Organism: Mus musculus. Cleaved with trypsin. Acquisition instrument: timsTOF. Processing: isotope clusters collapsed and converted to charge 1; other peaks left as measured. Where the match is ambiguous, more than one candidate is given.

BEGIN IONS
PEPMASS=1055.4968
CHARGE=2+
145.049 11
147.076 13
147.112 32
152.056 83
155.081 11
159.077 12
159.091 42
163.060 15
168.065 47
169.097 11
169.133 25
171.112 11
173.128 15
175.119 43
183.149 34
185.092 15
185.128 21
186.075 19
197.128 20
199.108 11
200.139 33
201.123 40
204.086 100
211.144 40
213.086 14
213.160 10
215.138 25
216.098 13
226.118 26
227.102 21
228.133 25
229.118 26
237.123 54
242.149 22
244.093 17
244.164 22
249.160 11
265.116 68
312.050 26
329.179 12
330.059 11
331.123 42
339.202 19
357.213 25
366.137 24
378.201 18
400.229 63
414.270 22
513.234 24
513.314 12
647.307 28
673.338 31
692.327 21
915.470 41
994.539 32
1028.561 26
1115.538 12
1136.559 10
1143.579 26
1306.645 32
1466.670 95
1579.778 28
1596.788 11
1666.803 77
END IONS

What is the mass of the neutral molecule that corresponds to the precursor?
2108.979 Da; that is (m/z − 1.00728) times 2.

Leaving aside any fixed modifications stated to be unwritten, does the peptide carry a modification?
Reportable modification: yes; carbamidomethylation on C7 and carbamidomethylation on C13.

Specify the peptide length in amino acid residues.
17 residues long.

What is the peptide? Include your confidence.
1) SDQLSLC(cam)YDILEC(cam)LPQR (confident, 99%)

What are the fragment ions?
mz,ion
175.119,y1
400.229,y3
513.314,y4
673.338,y5
915.470,y7
1028.561,y8
1143.579,y9
1306.645,y10
1466.670,y11
1579.778,y12
1666.803,y13
331.123,b3
513.234,b5-H2O
329.179,int. QLS
339.202,int. LPQ

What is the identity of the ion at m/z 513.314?
That peak, m/z 513.314, is y4: the last 4 residues (LPQR), charge 1+.

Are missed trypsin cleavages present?
There are none.